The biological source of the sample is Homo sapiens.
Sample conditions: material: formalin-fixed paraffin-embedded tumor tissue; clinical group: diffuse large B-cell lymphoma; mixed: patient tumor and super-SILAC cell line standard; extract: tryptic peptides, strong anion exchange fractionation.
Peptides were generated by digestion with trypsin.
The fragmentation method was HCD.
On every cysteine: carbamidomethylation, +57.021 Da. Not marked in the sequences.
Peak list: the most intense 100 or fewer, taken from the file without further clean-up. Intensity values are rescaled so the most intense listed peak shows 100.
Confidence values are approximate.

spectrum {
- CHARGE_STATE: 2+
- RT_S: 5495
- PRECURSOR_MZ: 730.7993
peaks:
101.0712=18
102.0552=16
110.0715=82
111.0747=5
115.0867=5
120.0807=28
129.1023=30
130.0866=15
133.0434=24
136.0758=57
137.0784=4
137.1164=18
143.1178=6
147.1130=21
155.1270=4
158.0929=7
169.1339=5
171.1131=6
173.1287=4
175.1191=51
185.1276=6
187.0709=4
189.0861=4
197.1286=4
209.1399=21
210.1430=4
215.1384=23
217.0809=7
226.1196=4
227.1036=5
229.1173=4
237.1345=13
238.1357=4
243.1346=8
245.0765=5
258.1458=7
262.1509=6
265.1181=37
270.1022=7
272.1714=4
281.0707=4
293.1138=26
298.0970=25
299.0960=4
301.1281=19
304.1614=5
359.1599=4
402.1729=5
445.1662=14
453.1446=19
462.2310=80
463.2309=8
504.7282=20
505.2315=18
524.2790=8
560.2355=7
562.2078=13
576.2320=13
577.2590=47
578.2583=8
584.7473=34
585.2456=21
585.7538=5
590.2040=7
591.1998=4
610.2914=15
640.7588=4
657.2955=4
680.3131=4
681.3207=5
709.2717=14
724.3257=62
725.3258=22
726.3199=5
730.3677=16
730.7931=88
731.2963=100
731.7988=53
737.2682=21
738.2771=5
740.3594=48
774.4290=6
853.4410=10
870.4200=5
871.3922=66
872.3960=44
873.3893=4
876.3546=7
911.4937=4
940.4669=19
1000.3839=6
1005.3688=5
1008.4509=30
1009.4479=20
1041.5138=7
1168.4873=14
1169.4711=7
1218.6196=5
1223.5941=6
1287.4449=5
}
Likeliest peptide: YECHFFN(+0.98)GTER - very strong, 99%
PTMs: deamidation on N7; Elemental formula: C64H85N17O21S; Calculated mass: 1459.5827 Da; Mass error: +0.9 ppm; Backbone bonds with an ion: 8 of 10; Protein match: HLA class II histocompatibility antigen, DR beta 5 chain (HLA-DRB5, Q30154); Protein positions: 42-52
What each peak is:
* 110.0715 = imm. H
* 462.2310 = y4
* 871.3922 = y7
* 724.3257 = y6
* 136.0758 = imm. Y
* 175.1191 = y1
* 577.2590 = y5
* 872.3960 = y7 isotope
* 265.1181 = a2
* 584.7473 = y9^2
* 1008.4509 = y8
* 120.0807 = imm. F
* 293.1138 = b2
* 298.0970 = internal CH
* 133.0434 = imm. C(cam)
* 725.3258 = y6 isotope
* 737.2682 = b5
* 585.2456 = y9^2 isotope
* 1009.4479 = y8 isotope
* 504.7282 = y8^2
* 453.1446 = b3
* 505.2315 = y8^2 isotope
* 102.0552 = imm. E
* 445.1662 = internal CHF
* 1168.4873 = y9
* 709.2717 = a5
* 562.2078 = a4
* 576.2320 = y9-NH3^2
* 463.2309 = y4 isotope
* 578.2583 = y5 isotope
* 590.2040 = b4
* 158.0929 = y1-NH3
* 270.1022 = internal CH-CO
* 560.2355 = y5-NH3
* 304.1614 = y2
* 111.0747 = imm. H isotope
* 738.2771 = b5 isotope
* 137.0784 = imm. Y isotope
* 640.7588 = y10-NH3^2